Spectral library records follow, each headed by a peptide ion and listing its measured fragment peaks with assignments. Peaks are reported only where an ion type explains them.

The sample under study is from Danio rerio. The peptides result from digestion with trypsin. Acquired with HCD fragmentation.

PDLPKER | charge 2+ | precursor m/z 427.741
529.3105 100 "y4+"
213.0876 90 "b2+"
185.0926 19 "a2+"
757.4221 18 "y6+"
642.3950 17 "y5+"
432.2574 8 "y3+"
265.1591 8 "y4++"
512.2836 7 "y4-NH3+"
175.1195 7 "y1+"
326.1720 6 "b3+"
298.1766 2 "a3+"
337.1881 2 "int(PKE-H2O)"
511.3006 2 "y4-H2O+"
355.1981 1 "int(PKE)"
Reliability: fairly high

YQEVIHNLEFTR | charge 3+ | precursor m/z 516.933
779.4058 100 "y6+"
458.7362 81 "y7++"
916.4656 74 "y7+"
684.8525 48 "y11-NH3++"
175.1194 42 "y1+"
665.3638 38 "y5+"
552.2787 28 "y4+"
423.2366 25 "y3+"
1029.5474 22 "y8+"
292.1301 22 "b2+"
629.3350 20 "y10++"
515.2797 19 "y8++"
620.3267 15 "y10-H2O++"
684.3599 14 "y11-H2O++"
762.3861 12 "y6-NH3+"
275.1045 11 "b2-NH3+"
450.2248 10 "y7-NH3++"
Reliability: high

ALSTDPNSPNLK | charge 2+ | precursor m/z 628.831
769.4219 100 "y7+"
157.1339 79 "a2+"
185.1289 38 "b2+"
1072.5293 37 "y10+"
471.2935 31 "y4+"
147.1131 21 "y1+"
884.4495 19 "y8+"
385.2146 16 "y7++"
558.3258 13 "y5+"
985.4980 13 "y9+"
171.0768 13 "int(ST-H2O)"
286.1041 12 "int(STD-H2O)"
212.1034 12 "int(PN)"
672.3682 9 "y6+"
272.1597 8 "b3+"
304.1145 7 "int(STD)"
752.3986 7 "y7-NH3+"
254.1504 6 "b3-H2O+"
299.1357 5 "int(PNS)"
751.4113 5 "y7-H2O+"
980.4387 5 "b10-NH3+"
189.0875 5 "int(ST)"
161.0925 5 "int(ST-CO)"
623.3154 5 "int(PNSPNL)"
325.1875 4 "int(PNL)"
454.2671 3 "y4-NH3+"
201.1240 3 "int(LS)"
Reliability: high

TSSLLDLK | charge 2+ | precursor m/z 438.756
161.0925 100 "a2+"
688.4255 78 "y6+"
260.1975 73 "y2+"
147.1131 58 "y1+"
129.1026 49 "y1-H2O+"
189.0875 43 "b2+"
488.3089 41 "y4+"
775.4578 37 "y7+"
375.2247 31 "y3+"
601.3944 27 "y5+"
201.1239 27 "int(SL)"
429.2356 26 "int(SLLD)"
130.0865 24 "y1-NH3+"
173.1288 23 "int(SL-CO)"
258.1091 21 "b3-H2O+"
171.0769 20 "b2-H2O+"
342.2032 20 "int(LLD)"
371.1935 14 "b4-H2O+"
229.1185 8 "int(LD)"
242.1869 7 "y2-H2O+"
Reliability: high

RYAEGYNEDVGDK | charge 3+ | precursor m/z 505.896
577.2740 100 "b5+"
319.1619 46 "y3+"
418.2304 33 "y4+"
520.2524 31 "b4+"
712.3426 26 "a6+"
740.3373 24 "b6+"
391.2097 24 "b3+"
533.2567 21 "y5+"
776.3442 21 "y7+"
662.3008 19 "y6+"
759.3171 18 "y7-NH3+"
549.2793 17 "a5+"
559.2633 13 "b5-H2O+"
262.1404 13 "y2+"
854.3821 10 "b7+"
320.1712 9 "b2+"
492.2568 8 "a4+"
363.2149 8 "a3+"
359.1204 8 "int(NED)"
244.0933 8 "int(NE)"
644.2884 7 "y6-H2O+"
187.1082 6 "int(DV-CO)"
245.0774 5 "int(ED)"
722.3270 4 "b6-H2O+"
1098.4496 4 "b9+"
226.0823 4 "int(NE-H2O)"
1081.4275 3 "b9-NH3+"
215.1034 3 "int(DV)"
272.1252 3 "int(DVG)"
979.4060 3 "y9-NH3+"
278.1141 3 "int(YN)"
292.1783 3 "a2+"
837.3546 3 "b7-NH3+"
826.3830 3 "a7+"
260.6299 3 "b4++"
227.0667 2 "int(ED-H2O)"
216.0985 2 "int(NE-CO)"
922.3830 2 "y8-NH3+"
244.1294 2 "y2-H2O+"
503.2268 2 "b4-NH3+"
Reliability: high

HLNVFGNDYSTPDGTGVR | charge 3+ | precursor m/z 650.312
701.3594 100 "y7+"
897.4228 51 "b8+"
489.2794 50 "y5+"
889.4391 41 "y9+"
464.2627 37 "b4+"
351.1830 30 "y7++"
611.3308 30 "b5+"
604.3067 28 "y6+"
251.1510 24 "b2+"
802.4052 17 "y8+"
175.1194 13 "y1+"
365.1939 12 "b3+"
668.3526 11 "b6+"
223.1560 10 "a2+"
1129.5076 8 "b10-H2O+"
449.2152 8 "b8++"
347.1839 8 "b3-H2O+"
434.1693 8 "int(FGND)"
287.0999 8 "int(GND)"
782.3961 8 "b7+"
436.2681 7 "a4+"
401.7072 7 "y8++"
213.0878 7 "int(PD)"
1060.4879 7 "b9+"
342.1780 6 "y7-H2O++"
214.1197 6 "int(NV)"
172.0723 6 "int(GN)"
230.0777 6 "int(ND)"
251.1036 6 "int(YS)"
185.0930 5 "int(PD-CO)"
583.3358 5 "a5+"
684.3331 4 "y7-NH3+"
270.1098 4 "int(PDG)"
228.1354 4 "int(LN)"
158.0928 4 "y1-NH3+"
879.4114 3 "b8-H2O+"
880.4034 3 "b8-NH3+"
186.1239 3 "int(NV-CO)"
Reliability: high